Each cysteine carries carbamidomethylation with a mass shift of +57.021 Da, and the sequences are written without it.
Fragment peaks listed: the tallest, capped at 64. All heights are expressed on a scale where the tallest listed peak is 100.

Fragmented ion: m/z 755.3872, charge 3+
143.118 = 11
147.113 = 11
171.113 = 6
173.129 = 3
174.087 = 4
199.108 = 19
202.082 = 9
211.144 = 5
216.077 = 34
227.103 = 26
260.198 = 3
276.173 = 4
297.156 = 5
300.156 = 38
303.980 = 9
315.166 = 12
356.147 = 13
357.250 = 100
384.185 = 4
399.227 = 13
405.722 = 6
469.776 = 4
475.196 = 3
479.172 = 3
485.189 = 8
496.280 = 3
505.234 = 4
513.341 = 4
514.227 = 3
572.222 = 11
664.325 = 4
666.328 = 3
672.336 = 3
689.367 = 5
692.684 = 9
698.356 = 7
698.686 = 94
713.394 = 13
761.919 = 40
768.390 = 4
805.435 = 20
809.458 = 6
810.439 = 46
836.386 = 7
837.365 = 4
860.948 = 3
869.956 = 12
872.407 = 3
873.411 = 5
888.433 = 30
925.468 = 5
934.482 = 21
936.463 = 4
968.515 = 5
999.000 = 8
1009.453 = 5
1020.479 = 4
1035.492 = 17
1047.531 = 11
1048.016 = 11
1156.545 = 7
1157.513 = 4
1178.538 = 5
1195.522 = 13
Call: AVPEEESPPTAAFKPPPSLGN(+0.98)K, 80%
Observed mass: 2263.140 Da
Peak annotations: y1 (147.11) | y8 (810.44) | y8 2+ (405.72) | y15 2+ (761.92) | y16 2+ (805.44) | y17 2+ (869.96) | y18 2+ (934.48) | y19 2+ (999.00) | y20 2+ (1047.53) | y20 3+ (698.69) | b2 (171.11) | y6-NH3 2+ (300.16) | y17-H2O 2+ (860.95) | y18-H2O 2+ (925.47) | a2 (143.12) | PEE internal (356.15) | PEEE internal (485.19) | PEEES internal (572.22)

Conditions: The sample originates from Bos taurus. Experimental condition: material: hypothalamic arcuate nucleus. Enzymatic digestion was performed using trypsin. The peptide ions were fragmented by HCD; the mass spectrometer was Q Exactive HF.